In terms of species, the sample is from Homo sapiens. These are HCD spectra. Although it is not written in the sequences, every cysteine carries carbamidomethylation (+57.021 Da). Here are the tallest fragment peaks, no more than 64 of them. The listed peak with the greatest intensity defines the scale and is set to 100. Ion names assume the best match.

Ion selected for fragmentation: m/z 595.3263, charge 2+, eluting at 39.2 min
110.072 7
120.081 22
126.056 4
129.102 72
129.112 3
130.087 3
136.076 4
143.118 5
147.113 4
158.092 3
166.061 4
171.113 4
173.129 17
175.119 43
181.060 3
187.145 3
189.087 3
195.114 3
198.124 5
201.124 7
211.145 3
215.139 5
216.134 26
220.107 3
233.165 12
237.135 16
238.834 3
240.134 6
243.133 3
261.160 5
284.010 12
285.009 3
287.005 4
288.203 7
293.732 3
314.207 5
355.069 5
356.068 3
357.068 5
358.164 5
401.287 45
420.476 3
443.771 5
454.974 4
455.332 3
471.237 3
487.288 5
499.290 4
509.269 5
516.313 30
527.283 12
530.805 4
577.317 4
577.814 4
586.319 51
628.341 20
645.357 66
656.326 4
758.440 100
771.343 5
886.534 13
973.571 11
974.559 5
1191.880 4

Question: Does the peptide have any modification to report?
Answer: No modifications to list.

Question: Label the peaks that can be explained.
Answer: 129.112 R immonium, 158.092 y1-NH3, 175.119 y1, 189.087 a2, 198.124 internal-SK-H2O, 215.139 internal-LE-CO, 216.134 internal-SK, 243.133 internal-LE, 288.203 y2, 358.164 internal-LED, 401.287 y3, 443.771 y7^2, 487.288 y8^2, 499.290 y4-NH3, 516.313 y4, 527.283 b5-H2O, 530.805 y9^2, 586.319 prec-H2O^2, 645.357 y5, 656.326 b6-H2O, 758.440 y6, 886.534 y7, 973.571 y8

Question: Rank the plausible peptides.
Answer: ESSKLEDLLR 99%

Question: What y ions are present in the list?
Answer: y1, y2, y3, y4, y5, y6, y7, y8 and y9.

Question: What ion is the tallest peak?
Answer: m/z 758.440 is y6: the last 6 residues (LEDLLR), charge 1+.